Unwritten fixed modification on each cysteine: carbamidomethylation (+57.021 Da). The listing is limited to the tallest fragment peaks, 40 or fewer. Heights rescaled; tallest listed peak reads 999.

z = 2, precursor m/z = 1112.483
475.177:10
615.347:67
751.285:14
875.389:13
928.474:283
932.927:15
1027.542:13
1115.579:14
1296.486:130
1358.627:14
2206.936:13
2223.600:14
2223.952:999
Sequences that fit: {"DDMIFEDCGNVPSEPK[hydroxyisobutyryl]ER": "speculative"}
Measured neutral mass: 2222.951 Da
Marked peaks: 2223.952 parent, 928.474 y7, 1296.486 b11, 615.347 y4, 751.285 b6, 1358.627 y11, 875.389 y14++, 1027.542 y8, 475.177 b4

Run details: In terms of species, the sample is from Mus musculus. Conditions of this sample: material: kidney. The protease here was trypsin. Mass spectrometer: timsTOF Pro. Multiply charged fragments may be listed at their singly charged m/z, since the data were charge-deconvoluted.